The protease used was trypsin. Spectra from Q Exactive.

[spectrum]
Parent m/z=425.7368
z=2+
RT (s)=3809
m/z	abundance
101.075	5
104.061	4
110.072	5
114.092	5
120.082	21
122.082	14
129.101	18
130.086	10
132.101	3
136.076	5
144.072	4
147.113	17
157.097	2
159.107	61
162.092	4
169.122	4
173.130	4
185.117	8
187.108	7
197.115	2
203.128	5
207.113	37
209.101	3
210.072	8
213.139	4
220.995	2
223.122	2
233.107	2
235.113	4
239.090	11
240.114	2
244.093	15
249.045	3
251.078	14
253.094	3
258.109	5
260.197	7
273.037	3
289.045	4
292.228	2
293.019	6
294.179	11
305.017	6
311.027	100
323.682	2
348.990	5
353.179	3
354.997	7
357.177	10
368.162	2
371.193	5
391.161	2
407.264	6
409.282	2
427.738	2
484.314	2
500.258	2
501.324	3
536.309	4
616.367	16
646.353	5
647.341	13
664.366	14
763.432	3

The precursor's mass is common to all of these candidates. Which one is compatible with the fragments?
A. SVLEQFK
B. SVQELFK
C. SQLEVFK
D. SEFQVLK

B fits best. b and y ions with a match: 5 for A, 7 for B, 3 for C and 3 for D.

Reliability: high, 99%
Ions assigned:
120.08,imm F
129.10,y1-H2O
130.09,y1-NH3
147.11,y1
187.11,b2
294.18,y2
323.68,y5-H2O++
407.26,y3
536.31,y4
646.35,y5-H2O
647.34,y5-NH3
664.37,y5
763.43,y6